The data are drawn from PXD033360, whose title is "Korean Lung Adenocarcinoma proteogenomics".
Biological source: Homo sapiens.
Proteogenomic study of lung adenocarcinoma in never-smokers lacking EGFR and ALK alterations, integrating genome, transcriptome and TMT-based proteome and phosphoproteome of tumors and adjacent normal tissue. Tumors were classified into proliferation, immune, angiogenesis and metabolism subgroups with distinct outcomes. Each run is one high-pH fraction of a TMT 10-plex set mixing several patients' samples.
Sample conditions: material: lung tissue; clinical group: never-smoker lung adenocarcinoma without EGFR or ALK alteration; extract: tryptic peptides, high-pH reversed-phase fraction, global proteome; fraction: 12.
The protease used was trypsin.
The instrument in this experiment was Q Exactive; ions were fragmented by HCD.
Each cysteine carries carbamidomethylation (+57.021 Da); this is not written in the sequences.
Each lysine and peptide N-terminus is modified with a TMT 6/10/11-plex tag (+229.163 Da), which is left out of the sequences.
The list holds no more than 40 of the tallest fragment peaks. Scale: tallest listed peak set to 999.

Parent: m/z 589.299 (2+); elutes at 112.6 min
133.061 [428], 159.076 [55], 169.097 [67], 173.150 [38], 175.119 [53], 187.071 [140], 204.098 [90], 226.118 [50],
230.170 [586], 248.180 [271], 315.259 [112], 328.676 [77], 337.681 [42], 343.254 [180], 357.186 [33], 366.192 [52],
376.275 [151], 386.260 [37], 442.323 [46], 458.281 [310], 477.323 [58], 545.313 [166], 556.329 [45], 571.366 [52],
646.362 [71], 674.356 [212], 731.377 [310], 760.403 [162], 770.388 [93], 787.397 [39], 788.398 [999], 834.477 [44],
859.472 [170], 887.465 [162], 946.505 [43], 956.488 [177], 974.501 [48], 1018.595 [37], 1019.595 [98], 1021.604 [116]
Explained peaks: 133.061 (y1), 159.076 (internal SA), 187.071 (y2-NH3), 204.098 (y2), 230.170 (tag ion), 315.259 (a1), 343.254 (b1), 458.281 (b2), 545.313 (b3), 646.362 (a4), 674.356 (b4), 731.377 (b5), 760.403 (a6), 770.388 (b6-H2O), 788.398 (b6), 859.472 (a7), 887.465 (b7), 946.505 (a8), 956.488 (b8-H2O), 974.501 (b8)
Sequence: IDSEGGVSAN
Estimated confidence: confident, 99%
Formula: C45[13C]4H81N12[15N]O20
Theoretical neutral mass: 1176.5825 Da
Explained intensity: 76%
Bond coverage: 9 of 9
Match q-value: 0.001
Observed mass: 1176.583 Da
Termini: one end was not made by the enzyme